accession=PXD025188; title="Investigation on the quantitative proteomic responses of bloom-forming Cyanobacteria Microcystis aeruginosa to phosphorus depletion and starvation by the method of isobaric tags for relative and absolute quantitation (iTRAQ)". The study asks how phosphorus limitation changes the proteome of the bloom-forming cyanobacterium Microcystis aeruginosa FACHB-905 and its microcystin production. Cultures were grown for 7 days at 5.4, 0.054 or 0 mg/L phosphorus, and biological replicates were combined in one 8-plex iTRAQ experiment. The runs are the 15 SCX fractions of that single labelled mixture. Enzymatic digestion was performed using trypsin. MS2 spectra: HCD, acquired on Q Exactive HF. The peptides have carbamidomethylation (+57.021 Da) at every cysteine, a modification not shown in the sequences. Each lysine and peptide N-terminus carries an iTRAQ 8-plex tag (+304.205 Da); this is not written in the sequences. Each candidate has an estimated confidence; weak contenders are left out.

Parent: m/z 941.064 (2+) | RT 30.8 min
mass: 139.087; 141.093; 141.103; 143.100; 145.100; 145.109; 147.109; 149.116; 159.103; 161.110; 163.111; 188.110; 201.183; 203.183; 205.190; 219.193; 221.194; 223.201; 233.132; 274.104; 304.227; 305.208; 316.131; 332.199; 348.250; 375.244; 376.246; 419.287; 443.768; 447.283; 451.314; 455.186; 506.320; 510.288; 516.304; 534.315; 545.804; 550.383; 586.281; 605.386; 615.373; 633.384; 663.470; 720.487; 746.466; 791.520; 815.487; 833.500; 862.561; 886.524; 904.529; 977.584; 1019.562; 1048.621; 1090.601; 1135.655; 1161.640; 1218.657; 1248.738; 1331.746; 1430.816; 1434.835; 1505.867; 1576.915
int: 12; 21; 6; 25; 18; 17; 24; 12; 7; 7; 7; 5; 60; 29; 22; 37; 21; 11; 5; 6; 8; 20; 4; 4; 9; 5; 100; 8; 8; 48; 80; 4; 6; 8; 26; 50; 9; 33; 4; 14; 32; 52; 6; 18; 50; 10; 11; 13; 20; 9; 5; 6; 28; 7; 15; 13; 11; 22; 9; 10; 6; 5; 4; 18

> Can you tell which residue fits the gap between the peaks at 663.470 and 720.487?
gap=57.017; residue=glycine (G); residue mass=57.021

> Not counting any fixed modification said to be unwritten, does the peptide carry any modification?
Yes: deamidation on N8.

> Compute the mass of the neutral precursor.
By the relation M = (m/z − 1.00728) × 2, M is 1880.113 Da.

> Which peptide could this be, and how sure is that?
AASVISAN(+0.98)AAGIVK
Certainty: 99%
Alternative assignments: none close

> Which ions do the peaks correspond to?
y1 451.314
y2 550.383
y3 663.470
y4 720.487
y5 791.520
y6 862.561
y7 977.584
y8 1048.621
y9 1135.655
y10 1248.738
y12 1434.835
y13 1505.867
b1 376.246
b2 447.283
b3 534.315
b4 633.384
b5 746.466
b6 833.500
b7 904.529
b8 1019.562
b9 1090.601
b10 1161.640
b11 1218.657
b12 1331.746
b13 1430.816
b3-H2O 516.304
b4-H2O 615.373
b6-H2O 815.487
b7-H2O 886.524
a1 348.250
a2 419.287
a3 506.320
a4 605.386
whole tag 305.208

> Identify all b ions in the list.
b1, b2, b3, b4, b5, b6, b7, b8, b9, b10, b11, b12 and b13.

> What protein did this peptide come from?
Allophycocyanin beta subunit (apcB, B0JRU8), residues 40 to 53.

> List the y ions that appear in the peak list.
y1, y2, y3, y4, y5, y6, y7, y8, y9, y10, y12 and y13.

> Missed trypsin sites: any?
Missed cleavages: none.